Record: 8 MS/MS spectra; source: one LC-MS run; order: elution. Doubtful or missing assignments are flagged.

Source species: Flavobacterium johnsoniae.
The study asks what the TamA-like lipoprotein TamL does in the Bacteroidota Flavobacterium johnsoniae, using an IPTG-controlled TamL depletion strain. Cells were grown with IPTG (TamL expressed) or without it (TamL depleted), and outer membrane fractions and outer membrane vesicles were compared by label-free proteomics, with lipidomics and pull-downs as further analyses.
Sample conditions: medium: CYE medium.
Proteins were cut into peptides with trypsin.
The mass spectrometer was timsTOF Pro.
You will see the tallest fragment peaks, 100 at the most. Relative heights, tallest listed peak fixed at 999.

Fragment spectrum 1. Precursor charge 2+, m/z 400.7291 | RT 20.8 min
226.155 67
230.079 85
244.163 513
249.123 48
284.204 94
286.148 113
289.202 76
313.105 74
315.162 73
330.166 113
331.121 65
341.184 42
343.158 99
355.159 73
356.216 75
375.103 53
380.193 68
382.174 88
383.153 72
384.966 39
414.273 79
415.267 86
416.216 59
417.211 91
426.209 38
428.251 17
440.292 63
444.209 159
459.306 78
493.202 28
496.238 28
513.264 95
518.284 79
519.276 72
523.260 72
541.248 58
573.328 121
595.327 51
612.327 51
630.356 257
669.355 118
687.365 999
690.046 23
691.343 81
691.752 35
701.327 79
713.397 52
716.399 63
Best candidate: LGGDLTPK [85%] or another sequence or form [15%]
Precursor error: -0.4 ppm; Bonds covered: 5 of 7; Source protein: Energy-dependent translational throttle protein EttA (ettA, A0A1M5SNN9); Residues: 547-554; Residues the ladder does not order: L5-T6, P7-K8
Peak assignments: 226.155 = y2-H2O+; 244.163 = y2+; 330.166 = internal DLT; 343.158 = b4+; 440.292 = y4-H2O+; 573.328 = y5+; 612.327 = y6-H2O+; 630.356 = y6+; 669.355 = y7-H2O+; 687.365 = y7+

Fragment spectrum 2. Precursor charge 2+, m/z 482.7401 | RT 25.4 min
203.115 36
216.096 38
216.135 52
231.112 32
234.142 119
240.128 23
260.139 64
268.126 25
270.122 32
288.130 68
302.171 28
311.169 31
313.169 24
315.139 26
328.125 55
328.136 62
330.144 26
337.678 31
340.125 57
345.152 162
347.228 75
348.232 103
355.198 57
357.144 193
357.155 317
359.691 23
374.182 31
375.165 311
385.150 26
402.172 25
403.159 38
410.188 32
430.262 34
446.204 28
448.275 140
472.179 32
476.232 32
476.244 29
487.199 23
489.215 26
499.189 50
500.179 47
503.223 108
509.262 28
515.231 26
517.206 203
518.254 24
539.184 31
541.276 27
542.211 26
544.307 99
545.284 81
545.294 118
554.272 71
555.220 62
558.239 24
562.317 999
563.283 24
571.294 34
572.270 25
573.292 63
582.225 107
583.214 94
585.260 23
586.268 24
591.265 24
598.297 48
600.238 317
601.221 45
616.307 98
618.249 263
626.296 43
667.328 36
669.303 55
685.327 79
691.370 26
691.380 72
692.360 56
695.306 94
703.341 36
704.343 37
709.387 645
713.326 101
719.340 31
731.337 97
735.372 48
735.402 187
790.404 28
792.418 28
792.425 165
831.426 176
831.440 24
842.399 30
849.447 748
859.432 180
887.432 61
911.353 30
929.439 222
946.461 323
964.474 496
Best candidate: unidentified

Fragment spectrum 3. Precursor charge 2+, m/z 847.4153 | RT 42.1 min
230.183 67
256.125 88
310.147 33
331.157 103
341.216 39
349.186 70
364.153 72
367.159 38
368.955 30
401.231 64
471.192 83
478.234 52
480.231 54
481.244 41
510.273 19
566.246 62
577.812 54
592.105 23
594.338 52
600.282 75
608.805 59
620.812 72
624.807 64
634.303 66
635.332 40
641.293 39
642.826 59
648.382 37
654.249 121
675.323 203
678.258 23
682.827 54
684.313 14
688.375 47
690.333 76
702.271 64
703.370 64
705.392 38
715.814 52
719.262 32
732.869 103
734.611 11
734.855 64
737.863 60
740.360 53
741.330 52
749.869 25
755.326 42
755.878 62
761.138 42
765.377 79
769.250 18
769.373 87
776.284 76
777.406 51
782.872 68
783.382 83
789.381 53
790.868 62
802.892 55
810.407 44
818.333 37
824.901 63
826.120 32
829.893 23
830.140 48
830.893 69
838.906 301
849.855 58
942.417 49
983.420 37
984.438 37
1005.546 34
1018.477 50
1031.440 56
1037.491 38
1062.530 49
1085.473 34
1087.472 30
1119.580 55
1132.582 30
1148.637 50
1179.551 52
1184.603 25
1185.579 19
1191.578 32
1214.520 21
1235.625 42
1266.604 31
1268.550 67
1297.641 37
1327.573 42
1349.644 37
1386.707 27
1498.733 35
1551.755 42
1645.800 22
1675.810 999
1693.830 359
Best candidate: none found

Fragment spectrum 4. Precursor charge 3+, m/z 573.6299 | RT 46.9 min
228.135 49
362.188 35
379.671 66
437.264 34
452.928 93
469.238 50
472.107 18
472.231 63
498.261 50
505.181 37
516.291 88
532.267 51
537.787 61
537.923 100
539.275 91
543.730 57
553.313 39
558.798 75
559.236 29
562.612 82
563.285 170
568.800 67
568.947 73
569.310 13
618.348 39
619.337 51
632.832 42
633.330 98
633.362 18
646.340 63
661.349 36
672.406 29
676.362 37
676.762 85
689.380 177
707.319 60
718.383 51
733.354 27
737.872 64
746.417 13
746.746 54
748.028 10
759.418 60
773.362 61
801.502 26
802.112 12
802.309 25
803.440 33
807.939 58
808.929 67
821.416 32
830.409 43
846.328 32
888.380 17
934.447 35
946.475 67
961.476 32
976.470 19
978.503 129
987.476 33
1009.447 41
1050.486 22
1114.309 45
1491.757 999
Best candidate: unknown

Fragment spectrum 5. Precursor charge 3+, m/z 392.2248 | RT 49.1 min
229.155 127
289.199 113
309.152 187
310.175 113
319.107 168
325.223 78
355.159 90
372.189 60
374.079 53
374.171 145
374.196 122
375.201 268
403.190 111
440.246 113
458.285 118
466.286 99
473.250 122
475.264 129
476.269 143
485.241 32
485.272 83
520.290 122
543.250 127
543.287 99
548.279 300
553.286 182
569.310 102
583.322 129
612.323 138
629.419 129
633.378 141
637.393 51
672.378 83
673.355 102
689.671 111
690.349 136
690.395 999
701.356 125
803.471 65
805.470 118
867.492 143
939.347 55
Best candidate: no reliable match

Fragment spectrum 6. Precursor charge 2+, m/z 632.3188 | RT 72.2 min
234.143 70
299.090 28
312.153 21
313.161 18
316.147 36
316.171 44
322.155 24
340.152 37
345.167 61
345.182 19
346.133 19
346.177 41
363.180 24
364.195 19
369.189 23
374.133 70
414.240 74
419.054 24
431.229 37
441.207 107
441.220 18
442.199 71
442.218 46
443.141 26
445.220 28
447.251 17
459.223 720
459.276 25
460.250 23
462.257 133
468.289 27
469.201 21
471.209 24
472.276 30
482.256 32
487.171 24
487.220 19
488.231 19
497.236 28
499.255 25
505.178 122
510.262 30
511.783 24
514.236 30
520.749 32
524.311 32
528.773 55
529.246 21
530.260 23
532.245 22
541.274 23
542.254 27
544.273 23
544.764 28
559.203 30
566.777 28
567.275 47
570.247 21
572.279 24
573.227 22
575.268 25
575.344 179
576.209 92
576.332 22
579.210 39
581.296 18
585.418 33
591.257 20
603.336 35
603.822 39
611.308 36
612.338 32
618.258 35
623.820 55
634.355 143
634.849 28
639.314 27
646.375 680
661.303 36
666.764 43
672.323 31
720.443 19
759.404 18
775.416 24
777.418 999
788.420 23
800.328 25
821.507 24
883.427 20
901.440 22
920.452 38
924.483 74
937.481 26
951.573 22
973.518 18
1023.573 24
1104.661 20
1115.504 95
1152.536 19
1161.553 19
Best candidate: no peptide assigned

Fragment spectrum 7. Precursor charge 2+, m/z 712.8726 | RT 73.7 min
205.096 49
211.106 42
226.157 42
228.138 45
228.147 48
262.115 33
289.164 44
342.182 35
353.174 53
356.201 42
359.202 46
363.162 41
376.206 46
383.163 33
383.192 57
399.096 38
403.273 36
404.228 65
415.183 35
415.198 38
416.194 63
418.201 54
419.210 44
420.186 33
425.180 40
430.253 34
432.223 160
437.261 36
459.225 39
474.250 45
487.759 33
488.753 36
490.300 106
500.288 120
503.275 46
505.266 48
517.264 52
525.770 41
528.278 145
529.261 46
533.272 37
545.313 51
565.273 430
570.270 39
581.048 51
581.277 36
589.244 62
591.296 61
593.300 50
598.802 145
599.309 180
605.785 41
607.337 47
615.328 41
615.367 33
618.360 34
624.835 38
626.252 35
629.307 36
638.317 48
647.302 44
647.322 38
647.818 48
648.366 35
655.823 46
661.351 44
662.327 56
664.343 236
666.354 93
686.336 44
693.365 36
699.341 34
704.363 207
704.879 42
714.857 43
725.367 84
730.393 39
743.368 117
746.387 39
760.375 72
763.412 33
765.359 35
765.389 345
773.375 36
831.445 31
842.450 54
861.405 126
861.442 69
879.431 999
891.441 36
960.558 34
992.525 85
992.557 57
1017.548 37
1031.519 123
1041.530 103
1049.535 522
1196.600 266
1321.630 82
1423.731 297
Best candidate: no reliable match
Part of the spectrum fits: LNFGINTVFENR [z=2] - 289.164 = y2+; 432.223 = b4+; 565.273 = y4+; 664.343 = y5+; 765.389 = y6+; 879.431 = y7+; 1049.535 = y9+; 1196.600 = y10+

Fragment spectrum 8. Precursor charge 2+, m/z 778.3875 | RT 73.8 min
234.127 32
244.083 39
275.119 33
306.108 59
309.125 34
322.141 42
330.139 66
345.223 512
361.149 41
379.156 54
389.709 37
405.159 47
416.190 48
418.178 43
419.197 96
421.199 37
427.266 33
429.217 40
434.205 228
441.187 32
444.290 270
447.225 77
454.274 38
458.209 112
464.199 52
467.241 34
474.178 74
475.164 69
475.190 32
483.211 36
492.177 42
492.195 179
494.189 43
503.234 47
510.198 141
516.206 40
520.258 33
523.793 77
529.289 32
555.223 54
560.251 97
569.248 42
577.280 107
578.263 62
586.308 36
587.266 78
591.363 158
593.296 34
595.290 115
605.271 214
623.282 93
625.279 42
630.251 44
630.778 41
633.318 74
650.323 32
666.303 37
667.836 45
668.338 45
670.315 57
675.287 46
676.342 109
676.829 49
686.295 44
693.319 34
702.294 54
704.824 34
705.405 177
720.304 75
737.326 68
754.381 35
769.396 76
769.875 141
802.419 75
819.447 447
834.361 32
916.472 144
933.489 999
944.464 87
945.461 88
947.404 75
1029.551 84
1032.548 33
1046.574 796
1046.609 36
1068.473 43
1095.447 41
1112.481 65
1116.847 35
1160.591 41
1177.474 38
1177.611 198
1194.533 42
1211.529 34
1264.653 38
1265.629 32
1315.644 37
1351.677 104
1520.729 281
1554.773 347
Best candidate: no reliable match